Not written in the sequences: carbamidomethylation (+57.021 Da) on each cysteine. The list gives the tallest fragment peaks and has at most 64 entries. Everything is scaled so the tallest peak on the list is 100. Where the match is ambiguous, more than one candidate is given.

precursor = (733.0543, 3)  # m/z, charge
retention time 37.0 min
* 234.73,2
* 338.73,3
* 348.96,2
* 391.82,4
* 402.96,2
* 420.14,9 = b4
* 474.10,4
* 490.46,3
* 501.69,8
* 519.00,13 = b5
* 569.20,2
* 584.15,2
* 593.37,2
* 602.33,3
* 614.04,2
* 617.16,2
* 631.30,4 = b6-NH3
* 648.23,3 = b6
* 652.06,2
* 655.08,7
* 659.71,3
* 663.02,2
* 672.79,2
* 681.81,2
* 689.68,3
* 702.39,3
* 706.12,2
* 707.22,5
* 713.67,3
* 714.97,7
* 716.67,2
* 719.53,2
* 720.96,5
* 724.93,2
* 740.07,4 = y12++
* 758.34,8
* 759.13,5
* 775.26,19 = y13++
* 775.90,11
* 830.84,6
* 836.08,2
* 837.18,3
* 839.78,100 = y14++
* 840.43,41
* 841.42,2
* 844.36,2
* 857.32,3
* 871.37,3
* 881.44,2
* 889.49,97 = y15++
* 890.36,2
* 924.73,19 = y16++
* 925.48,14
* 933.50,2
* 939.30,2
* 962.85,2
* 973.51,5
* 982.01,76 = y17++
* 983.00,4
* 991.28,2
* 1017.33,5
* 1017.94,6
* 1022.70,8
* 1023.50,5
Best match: YANAVEACDNIQTFKLIVK
Match probability: 99%
Modifications: only the fixed ones; Molecular formula: C98H157N25O30S; Mass error: +7.4 ppm; Explained intensity: 59%; Bonds covered: 6 of 18; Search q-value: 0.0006; From protein: Glutamine synthetase (C8U37_111101, A0A2T5IJL2); Position in protein: 201-219; Species: Trichococcus patagoniensis; Neutral mass: 2196.141 Da; Order taken from the database: Y1-A2, C8-K19

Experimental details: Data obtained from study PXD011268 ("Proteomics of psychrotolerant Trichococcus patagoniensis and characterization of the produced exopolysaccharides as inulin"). The sample comes from Trichococcus patagoniensis. Conditions of this sample: strain: DSM 18806T; material: cells; treatment: growth at 0 °C; extract: French press lysate, in-gel tryptic digest; fraction: gel slice c. Protein cleavage by trypsin. Run on LTQ Orbitrap, fragmented with CID. Fragment tolerance: 0.5 m/z.